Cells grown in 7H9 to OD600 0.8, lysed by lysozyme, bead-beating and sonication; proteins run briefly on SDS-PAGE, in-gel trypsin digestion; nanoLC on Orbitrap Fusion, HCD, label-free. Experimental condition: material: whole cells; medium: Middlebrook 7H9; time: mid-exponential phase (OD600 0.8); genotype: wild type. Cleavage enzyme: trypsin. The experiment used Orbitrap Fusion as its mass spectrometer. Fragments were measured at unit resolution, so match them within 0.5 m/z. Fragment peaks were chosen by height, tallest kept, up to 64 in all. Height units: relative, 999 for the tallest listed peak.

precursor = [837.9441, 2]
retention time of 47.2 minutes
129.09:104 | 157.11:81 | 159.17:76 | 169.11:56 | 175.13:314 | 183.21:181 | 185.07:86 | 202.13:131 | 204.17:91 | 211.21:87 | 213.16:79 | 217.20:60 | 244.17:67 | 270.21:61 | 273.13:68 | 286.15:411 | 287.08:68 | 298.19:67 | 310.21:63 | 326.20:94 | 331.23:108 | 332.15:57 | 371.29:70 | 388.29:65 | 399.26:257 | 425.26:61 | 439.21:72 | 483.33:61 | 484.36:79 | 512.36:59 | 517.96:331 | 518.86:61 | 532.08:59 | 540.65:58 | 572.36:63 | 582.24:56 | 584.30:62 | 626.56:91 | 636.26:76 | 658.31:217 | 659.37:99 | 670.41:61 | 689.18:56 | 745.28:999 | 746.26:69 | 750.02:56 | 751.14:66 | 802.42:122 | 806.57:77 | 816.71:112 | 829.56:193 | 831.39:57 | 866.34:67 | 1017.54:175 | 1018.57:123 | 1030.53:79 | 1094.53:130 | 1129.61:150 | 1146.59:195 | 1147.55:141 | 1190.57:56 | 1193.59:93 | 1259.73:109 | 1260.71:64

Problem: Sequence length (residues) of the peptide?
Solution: Residues: 15.

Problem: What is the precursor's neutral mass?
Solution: 1673.874 Da, the result of (m/z minus 1.00728) times 2.

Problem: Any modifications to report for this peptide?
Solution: No reportable modification.

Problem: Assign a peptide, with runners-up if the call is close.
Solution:
- ADVLIEGYRPGVTER	99%

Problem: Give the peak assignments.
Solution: 745.28 y13++ | 286.15 b3 | 517.96 y9++ | 175.13 y1 | 399.26 b4 | 658.31 y6 | 1146.59 y10-NH3 | 1017.54 b9 | 1147.55 y10-NH3 iso1 | 1018.57 b9 iso1 | 802.42 y14++ | 1259.73 y11-NH3 | 659.37 y6 iso1 | 157.11 y1-H2O | 484.36 a5 | 159.17 a2 | 371.29 a4 | 1260.71 y11-NH3 iso1 | 670.41 a7 | 512.36 b5 | 582.24 y10++ | 169.11 b2-H2O

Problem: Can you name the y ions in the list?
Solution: y1, y6, y9, y10, y13 and y14.

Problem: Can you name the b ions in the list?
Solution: b3, b4, b5 and b9.

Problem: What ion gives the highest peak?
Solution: The signal at m/z 745.28 corresponds to y13++, namely the last 13 residues (VLIEGYRPGVTER), charge 2+.

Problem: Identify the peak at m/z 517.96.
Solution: The annotation at m/z 517.96 is y9++, which stands for the last 9 residues (GYRPGVTER), charge 2+.